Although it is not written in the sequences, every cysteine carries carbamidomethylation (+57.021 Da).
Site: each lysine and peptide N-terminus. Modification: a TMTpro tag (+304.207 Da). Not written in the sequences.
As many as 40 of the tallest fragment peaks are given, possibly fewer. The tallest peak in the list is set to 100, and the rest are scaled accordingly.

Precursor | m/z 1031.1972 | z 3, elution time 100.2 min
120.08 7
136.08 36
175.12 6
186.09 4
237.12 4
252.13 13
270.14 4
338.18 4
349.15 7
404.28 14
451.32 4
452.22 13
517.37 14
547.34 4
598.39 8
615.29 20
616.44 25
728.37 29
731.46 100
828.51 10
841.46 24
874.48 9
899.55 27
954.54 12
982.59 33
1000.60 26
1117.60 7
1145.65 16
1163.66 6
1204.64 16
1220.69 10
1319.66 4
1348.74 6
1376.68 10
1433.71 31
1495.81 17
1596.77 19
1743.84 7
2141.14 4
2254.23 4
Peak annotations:
mz,ion
120.08,imm. F
136.08,imm. Y
175.12,y_1
186.09,int GQ
252.13,int PAT-H2O
270.14,int PAT
338.18,y_2
349.15,int YGQ
404.28,b_1
452.22,y_3
517.37,b_2
615.29,y_4
616.44,b_3
728.37,y_5
731.46,b_4
828.51,b_5
841.46,y_6
899.55,b_6
954.54,y_7
982.59,b_7-H2O
1000.60,b_7
1117.60,y_8
1145.65,b_8-H2O
1163.66,b_8
1204.64,y_9
1220.69,b_9
1319.66,y_10
1348.74,b_10
1376.68,y_11
1433.71,y_12
1495.81,b_11
1596.77,y_13
1743.84,y_14
Proposed peptide: VLVDPATYGQFYGGDSYIILYNYR
Conf.: firm
Chemical formula: C140[13C]7H212N30[15N]2O41
Calculated monoisotopic mass: 3090.5663 Da
Share of listed intensity explained: 94%
Bonds covered: 23 of 23
Source protein: Gelsolin (Gsn, Q68FP1)
Organism: Rattus norvegicus

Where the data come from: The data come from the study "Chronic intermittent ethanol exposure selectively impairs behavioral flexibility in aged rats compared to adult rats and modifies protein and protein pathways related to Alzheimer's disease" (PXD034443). organism=Rattus norvegicus. Sample conditions: material: hippocampus; time: aged (70 weeks old at start); tmt mix: ethanol gavage and water gavage rats; fraction: 11. Digestion enzyme: trypsin. The peptides were measured on Q Exactive HF.